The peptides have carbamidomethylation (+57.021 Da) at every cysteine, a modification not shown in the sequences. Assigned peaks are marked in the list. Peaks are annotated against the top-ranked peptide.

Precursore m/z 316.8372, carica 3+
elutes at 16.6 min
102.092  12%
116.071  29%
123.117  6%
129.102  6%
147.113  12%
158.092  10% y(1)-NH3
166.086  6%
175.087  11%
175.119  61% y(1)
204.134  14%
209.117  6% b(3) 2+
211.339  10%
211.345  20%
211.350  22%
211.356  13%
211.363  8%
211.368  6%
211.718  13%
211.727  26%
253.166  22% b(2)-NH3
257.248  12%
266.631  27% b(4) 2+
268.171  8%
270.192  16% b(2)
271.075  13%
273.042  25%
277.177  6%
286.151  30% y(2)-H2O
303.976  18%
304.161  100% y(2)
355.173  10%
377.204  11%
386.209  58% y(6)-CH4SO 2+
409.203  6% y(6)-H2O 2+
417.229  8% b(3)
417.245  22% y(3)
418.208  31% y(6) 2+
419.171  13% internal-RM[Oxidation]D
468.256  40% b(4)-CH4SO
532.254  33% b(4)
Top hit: LRM[Oxidation]DLER - 50%; else IRM[Oxidation]DLER - 50%
Observed mass: 947.490 Da

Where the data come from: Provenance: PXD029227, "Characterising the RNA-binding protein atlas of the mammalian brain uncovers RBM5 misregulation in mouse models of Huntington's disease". The sample under study is from Mus musculus. Sample details: material: brain hemisphere dissociated cells; genotype: wild type (R6/2 littermate); treatment: not cross-linked; extract: oligo(dT) pull-down of RNA-bound peptides; method: Q Exactive HF, C18 nanoLC, DDA. Digest: trypsin. Dissociation method: HCD.